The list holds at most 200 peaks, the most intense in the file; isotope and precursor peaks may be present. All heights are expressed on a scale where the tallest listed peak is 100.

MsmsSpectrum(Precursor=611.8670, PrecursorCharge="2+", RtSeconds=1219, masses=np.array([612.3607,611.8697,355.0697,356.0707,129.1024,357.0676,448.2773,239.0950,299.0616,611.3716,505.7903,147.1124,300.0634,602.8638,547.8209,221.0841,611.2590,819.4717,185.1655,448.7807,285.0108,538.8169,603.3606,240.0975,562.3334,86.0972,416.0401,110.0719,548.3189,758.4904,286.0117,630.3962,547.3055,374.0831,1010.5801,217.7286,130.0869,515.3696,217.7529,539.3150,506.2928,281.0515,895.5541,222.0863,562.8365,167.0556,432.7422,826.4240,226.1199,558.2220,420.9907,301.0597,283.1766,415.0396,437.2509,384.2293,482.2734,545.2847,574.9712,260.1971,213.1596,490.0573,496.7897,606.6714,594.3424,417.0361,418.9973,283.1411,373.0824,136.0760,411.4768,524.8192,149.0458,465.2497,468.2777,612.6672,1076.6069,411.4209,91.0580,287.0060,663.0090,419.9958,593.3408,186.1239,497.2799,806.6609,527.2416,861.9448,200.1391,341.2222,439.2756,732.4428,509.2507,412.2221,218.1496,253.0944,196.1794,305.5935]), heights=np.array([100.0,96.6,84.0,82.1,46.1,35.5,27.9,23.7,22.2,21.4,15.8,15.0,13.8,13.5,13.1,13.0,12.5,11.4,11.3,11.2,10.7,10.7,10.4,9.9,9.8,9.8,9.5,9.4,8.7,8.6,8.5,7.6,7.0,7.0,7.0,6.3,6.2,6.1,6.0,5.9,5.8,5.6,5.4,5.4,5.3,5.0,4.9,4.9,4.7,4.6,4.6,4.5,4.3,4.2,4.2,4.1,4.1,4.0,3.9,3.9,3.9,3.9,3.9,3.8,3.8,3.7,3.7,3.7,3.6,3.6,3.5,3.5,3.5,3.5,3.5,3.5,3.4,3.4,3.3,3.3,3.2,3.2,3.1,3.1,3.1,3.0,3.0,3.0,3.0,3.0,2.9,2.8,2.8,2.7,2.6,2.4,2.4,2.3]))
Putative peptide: VLDHKDRVLK
Posterior probability: 99%
Mods: none | Chemical formula: C54H95N17O15 | Calculated monoisotopic mass: 1221.7194 Da | Mass error: +0.1 ppm | Intensity explained: 37% | Cleavages seen: 9 of 9 | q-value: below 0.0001 | Source protein: Histone deacetylase complex subunit SAP130 (Sap130, Q8BIH0) | Observed mass: 1221.719 Da
Matched peaks: immonium L/I (86.0972) | immonium H (110.0719) | y1-H2O (129.1024) | y1-NH3 (130.0869) | y1 (147.1124) | a2 (185.1655) | b2 (213.1596) | y2 (260.1971) | b7^2+ (432.7422) | a4 (437.2509) | y7-H2O^2+ (439.2756) | y7^2+ (448.2773) | y7^2+ isotope (448.7807) | b4 (465.2497) | b8^2+ (482.2734) | y8-H2O^2+ (496.7897) | y8-NH3^2+ (497.2799) | y8^2+ (505.7903) | y8^2+ isotope (506.2928) | y4 (515.3696) | b9^2+ (538.8169) | b9^2+ isotope (539.3150) | y9^2+ (562.3334) | y9^2+ isotope (562.8365) | b5 (593.3408) | p-H2O^2+ (602.8638) | p-H2O^2+ isotope (603.3606) | p^2+ (611.8697) | y5 (630.3962) | y6 (758.4904) | y7 (895.5541) | y8 (1010.5801) | b9 (1076.6069)

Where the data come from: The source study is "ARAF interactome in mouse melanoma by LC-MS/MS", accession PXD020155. Organism: Mus musculus. The sample: strain: NRAS-mutated mouse melanoma cells; material: cultured melanoma cells; medium: HAM F-12 with 10% fetal bovine serum; extract: anti-ARAF immunoprecipitation, on-bead tryptic digest. The peptides come from proteins digested with trypsin. Precursors were fragmented using HCD; instrument: Q Exactive HF-X.